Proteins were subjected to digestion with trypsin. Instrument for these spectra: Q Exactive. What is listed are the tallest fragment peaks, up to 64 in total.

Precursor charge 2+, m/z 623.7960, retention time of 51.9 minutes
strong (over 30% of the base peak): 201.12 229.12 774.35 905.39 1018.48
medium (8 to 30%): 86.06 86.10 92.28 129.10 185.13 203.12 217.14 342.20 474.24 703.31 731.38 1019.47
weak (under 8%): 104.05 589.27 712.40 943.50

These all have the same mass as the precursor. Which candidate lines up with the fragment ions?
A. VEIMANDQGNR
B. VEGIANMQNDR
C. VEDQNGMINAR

Selected: A, VEIMANDQGNR.

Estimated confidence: secure
Ion assignments: imm(L/I) at 86.10 | imm(M) at 104.05 | a_2 at 201.12 | b_2 at 229.12 | b_3 at 342.20 | y_4 at 474.24 | y_5 at 589.27 | y_6 at 703.31 | y_7 at 774.35 | y_8 at 905.39 | y_9 at 1018.48